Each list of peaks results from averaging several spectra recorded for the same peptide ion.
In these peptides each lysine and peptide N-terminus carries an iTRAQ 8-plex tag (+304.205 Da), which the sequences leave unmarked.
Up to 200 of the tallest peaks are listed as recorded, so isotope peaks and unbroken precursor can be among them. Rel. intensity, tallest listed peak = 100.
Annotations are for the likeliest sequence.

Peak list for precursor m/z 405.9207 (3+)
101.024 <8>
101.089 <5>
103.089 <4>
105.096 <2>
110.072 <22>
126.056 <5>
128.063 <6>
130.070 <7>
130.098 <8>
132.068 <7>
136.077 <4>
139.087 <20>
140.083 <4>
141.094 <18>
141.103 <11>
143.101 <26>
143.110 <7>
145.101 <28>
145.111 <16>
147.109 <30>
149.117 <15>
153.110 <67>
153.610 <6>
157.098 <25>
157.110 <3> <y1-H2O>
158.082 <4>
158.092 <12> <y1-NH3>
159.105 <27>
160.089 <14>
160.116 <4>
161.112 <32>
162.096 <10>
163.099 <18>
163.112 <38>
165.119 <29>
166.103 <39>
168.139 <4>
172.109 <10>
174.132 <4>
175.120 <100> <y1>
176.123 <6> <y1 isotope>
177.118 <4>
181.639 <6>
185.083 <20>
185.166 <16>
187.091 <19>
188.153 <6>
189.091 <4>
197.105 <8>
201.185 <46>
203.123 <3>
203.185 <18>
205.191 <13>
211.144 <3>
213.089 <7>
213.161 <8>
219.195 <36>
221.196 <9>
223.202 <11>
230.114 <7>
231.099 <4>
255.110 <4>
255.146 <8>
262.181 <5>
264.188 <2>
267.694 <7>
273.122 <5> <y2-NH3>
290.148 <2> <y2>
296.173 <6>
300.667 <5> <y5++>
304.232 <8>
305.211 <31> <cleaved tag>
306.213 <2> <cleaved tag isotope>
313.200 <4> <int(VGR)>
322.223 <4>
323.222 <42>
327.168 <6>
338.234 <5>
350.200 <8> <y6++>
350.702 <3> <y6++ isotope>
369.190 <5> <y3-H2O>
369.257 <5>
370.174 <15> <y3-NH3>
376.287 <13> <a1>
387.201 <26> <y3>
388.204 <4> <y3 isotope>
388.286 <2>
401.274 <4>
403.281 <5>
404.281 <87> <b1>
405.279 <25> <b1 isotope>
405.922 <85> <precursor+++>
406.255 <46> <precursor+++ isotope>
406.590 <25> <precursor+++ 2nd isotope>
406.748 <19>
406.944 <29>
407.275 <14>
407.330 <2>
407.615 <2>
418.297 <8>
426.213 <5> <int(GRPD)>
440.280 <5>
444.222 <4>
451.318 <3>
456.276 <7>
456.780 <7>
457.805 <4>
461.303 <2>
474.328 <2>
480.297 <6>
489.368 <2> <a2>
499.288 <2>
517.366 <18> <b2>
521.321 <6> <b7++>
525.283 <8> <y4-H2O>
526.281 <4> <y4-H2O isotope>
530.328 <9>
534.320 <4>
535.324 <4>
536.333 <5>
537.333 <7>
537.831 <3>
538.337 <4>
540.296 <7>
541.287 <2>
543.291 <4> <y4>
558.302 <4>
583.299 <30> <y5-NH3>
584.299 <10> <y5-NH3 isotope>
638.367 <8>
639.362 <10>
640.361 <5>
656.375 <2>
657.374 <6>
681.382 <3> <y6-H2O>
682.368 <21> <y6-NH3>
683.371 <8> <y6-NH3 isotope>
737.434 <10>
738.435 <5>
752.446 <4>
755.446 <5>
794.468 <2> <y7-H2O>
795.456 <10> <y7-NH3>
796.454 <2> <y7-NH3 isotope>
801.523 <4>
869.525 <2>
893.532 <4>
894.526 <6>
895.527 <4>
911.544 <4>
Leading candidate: VIVGRPDR (99%)
Modified residues: only the fixed ones
Theoretical neutral mass: 1214.7402 Da
Intensity explained: 35%
Cleavages seen: 7 of 7
Organism: Escherichia coli

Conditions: Organism: Escherichia coli. Fragmentation type: HCD.